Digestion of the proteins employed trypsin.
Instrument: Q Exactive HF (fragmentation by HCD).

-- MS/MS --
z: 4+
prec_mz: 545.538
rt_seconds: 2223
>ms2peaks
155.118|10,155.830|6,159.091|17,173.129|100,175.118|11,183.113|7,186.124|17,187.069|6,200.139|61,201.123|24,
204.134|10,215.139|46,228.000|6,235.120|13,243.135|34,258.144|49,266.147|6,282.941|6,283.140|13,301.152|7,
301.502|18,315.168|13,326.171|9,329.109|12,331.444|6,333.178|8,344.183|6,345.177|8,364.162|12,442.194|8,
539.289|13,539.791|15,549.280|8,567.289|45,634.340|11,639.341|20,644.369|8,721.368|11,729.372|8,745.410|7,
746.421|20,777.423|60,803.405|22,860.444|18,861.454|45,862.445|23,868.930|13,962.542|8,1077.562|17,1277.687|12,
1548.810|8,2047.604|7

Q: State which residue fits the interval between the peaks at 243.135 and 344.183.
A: Delta = 101.048; match: threonine (T) (residue mass 101.048).

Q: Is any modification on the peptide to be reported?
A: None.

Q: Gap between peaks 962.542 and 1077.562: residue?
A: The spacing of 115.020 matches aspartate (D), whose residue mass is 115.027.

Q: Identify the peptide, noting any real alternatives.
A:
* LETVDSGSISIDGKPLPHEGK (high)

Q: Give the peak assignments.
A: 186.12 y_2-H2O; 204.13 y_2; 215.14 a_2; 243.14 b_2; 258.14 internal GSI; 301.15 internal DGK; 315.17 y_3-H2O; 326.17 b_3-H2O; 333.18 y_3; 344.18 b_3; 345.18 internal SGSI; 364.16 internal PHE; 539.29 y_10++; 539.79 y_10++ isotope; 549.28 y_5-H2O; 567.29 y_5; 639.34 y_12++; 777.42 y_7; 860.44 y_17-NH3++; 868.93 y_17++; 962.54 y_9; 1077.56 y_10; 1277.69 y_12